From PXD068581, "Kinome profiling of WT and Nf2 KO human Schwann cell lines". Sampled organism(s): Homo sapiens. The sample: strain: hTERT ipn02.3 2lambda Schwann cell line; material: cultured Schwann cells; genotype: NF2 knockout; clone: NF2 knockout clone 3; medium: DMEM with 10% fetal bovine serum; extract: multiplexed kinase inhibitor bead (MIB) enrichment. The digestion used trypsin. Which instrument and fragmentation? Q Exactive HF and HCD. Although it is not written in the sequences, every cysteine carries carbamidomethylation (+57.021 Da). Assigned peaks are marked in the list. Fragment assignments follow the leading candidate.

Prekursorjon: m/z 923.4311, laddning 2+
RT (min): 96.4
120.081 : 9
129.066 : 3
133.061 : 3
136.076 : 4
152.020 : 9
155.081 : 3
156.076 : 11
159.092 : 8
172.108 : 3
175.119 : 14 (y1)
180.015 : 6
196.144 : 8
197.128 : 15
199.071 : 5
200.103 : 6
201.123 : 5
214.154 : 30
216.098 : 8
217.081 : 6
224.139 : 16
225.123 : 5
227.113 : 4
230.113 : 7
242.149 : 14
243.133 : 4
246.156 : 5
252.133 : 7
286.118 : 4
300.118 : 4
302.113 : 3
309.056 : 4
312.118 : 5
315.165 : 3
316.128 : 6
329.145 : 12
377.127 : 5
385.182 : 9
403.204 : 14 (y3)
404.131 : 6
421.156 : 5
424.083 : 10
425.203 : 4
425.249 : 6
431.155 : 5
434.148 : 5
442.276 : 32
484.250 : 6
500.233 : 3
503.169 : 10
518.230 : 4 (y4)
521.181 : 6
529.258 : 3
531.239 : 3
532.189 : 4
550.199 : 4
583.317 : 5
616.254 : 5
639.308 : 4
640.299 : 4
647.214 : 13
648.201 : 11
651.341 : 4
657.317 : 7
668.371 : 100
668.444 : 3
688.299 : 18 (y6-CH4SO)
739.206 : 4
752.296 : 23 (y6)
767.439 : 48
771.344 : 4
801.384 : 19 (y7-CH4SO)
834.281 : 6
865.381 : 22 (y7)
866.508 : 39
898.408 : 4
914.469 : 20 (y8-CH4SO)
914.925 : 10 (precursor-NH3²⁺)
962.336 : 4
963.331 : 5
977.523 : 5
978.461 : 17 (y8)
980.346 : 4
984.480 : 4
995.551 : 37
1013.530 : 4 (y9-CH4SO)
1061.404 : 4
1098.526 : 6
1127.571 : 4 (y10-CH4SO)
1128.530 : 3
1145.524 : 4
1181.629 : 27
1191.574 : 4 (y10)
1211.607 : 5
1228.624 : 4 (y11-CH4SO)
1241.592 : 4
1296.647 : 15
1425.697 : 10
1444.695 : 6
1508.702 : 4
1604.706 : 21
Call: THISDTNVILSM[Oxidation]DNNR (60%)
Observed mass: 1844.848 Da